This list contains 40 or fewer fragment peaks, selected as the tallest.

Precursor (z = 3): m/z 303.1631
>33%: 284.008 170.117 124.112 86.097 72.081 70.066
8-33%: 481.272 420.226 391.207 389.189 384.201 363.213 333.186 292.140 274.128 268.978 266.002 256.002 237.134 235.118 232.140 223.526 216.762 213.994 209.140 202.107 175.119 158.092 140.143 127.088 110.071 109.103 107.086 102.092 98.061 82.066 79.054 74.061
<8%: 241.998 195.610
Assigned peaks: y(1) +R (175.119), y(2) +G (232.140), y(3) +T (333.186), b(3) +GPH (292.140), b(4) +V (391.207), y(1)-NH3 (158.092), b(3)-H2O (274.128), a(2) (127.088), a(4) (363.213), imm. P (70.066), imm. V (72.081), imm. T (74.061), imm. H (110.071)
Candidate: GPHVPSTGR, 0.99
Mods: none
Formula: C38H62N14O12
Theoretical neutral mass: 906.4672 Da
Bonds covered: 5 of 8
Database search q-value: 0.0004
Protein match: Threonine--tRNA ligase (thrS, Q04JD7)
Protein positions: 183-191
Species: Streptococcus pneumoniae
Precursor neutral mass: 906.467 Da
Order not fixed by the main ion series: G1-H3, P5-S6

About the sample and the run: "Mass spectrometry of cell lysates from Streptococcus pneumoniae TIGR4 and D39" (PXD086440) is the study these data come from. The study's record names Streptococcus pneumoniae TIGR4 and Streptococcus pneumoniae D39. The proteins underwent trypsin digestion. Tandem mass spectra were obtained on Q Exactive HF.